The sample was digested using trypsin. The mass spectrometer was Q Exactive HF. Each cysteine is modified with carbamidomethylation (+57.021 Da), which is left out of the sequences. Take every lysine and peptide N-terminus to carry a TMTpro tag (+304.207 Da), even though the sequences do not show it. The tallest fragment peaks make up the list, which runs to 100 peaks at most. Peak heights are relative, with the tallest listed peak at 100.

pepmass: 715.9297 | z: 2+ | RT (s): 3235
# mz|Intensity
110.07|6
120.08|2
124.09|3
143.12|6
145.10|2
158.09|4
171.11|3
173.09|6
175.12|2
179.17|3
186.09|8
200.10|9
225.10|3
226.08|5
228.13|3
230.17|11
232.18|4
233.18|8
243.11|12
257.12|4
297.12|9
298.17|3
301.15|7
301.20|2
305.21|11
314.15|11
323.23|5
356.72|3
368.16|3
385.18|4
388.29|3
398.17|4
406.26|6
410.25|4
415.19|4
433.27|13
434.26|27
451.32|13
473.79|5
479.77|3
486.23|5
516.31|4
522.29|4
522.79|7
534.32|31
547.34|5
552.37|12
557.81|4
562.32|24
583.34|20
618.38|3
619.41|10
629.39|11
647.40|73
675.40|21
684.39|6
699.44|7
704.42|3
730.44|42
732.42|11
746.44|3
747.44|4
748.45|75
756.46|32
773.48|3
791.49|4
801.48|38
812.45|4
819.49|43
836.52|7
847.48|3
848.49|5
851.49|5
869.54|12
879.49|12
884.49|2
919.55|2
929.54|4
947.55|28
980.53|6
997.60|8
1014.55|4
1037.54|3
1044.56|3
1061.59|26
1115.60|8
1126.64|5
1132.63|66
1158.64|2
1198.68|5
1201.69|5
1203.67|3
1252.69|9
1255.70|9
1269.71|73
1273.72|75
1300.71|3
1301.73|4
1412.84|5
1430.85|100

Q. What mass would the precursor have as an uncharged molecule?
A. Applying (m/z − 1.00728) × 2 yields 1429.845 Da.

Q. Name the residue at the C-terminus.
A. K = lysine.

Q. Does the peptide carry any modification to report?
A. None to report.

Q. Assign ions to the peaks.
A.
* 451.32 = y1+
* 552.37 = y2+
* 699.44 = y3+
* 756.46 = y4+
* 869.54 = y5+
* 997.60 = y6+
* 434.26 = b1+
* 562.32 = b2+
* 675.40 = b3+
* 732.42 = b4+
* 879.49 = b5+
* 980.53 = b6+
* 406.26 = a1+
* 534.32 = a2+
* 647.40 = a3+
* 851.49 = a5+
* 1430.85 = precursor+
* 120.08 = immonium F
* 305.21 = tag ion

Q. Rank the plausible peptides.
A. EQIGFTK
Conf.: firm
Other contenders: none in contention

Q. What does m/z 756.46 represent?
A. The ion y4+ gives the peak at m/z 756.46; it corresponds to the last 4 residues (GFTK), charge 1+.

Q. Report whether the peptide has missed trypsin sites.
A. Zero.

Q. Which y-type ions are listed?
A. y1, y2, y3, y4, y5 and y6.

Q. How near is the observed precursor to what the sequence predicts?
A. A theoretical m/z of 715.9286 puts the error at +1.6 ppm.